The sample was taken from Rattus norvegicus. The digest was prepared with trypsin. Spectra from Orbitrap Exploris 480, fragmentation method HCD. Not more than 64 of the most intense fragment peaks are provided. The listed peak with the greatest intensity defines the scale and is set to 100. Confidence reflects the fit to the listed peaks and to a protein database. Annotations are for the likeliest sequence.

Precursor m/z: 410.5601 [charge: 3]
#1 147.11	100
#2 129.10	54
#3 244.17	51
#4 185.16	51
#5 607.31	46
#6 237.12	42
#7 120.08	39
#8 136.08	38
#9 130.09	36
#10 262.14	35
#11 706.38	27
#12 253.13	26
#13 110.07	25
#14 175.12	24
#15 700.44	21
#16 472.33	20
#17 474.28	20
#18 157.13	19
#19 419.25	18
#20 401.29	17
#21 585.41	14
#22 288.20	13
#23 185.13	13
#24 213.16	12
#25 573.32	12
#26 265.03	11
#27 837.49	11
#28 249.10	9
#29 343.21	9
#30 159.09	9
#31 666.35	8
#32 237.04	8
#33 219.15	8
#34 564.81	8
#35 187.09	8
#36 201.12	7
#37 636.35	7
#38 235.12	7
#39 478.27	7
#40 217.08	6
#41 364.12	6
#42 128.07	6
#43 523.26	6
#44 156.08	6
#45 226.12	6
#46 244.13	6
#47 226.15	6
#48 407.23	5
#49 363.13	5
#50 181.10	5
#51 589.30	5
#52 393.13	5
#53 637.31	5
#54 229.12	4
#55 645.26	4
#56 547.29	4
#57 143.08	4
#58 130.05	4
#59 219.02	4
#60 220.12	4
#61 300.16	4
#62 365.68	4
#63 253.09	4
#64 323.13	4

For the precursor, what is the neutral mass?
The calculation (m/z − 1.00728) × 3 returns 1228.658 Da.

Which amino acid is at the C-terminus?
Arginine, written R.

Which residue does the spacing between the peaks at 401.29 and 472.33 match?
A difference of 71.04 is observed; it matches alanine (A), residue mass 71.04.

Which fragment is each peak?
  175.12 y1 +R
  288.20 y2 +L
  401.29 y3 +L
  472.33 y4 +A
  585.41 y5 +L
  700.44 y6 +D
  837.49 y7 +H
  419.25 y7 2+
  564.81 y9 2+ +YQ
  645.26 b5
  323.13 b5 2+
  474.28 y8-H2O 2+
  237.12 a2
  300.16 internal DLA
  110.07 imm H
  136.08 imm Y

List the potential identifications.
TYQHDLALLR, 99%

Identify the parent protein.
Coagulation factor XII (F12, D3ZTE0), residues 438 to 447.

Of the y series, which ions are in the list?
y1, y2, y3, y4, y5, y6, y7 and y9.

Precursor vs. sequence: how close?
Error +1.7 ppm vs. calculated m/z 410.5594.

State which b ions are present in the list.
b5.